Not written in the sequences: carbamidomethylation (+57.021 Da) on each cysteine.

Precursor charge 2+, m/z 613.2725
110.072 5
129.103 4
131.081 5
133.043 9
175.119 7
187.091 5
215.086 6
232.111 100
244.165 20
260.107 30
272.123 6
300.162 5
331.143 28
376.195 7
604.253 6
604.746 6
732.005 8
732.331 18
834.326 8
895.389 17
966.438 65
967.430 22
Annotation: 175.119 -> y1 +R; 376.195 -> y3 +SN; 732.331 -> y6 +NNQ; 895.389 -> y7 +Y; 966.438 -> y8 +A; 260.107 -> b2 +CV; 331.143 -> b3 +A; 133.043 -> a1; 232.111 -> a2
Peptide matches:
1) CVAYNNQSNR [99%]
Monoisotopic mass: 1224.5306 Da; Error: -0.1 ppm; Backbone bonds with an ion: 5 of 9; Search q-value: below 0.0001; From protein: U3 small nucleolar RNA-associated protein 4 homolog (UTP4, Q969X6); Location: 21-30; Taxon: Homo sapiens; Precursor neutral mass: 1224.530 Da

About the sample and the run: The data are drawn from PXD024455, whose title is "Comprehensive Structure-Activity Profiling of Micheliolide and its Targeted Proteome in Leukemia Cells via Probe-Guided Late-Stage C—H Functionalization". Taxonomy: Homo sapiens. Sample details: strain: M9-ENL1; material: cell lysate; extract: neutravidin pull-down with biotinylated micheliolide probe. The enzyme used for digestion was trypsin. Acquired on Q Exactive Plus with HCD.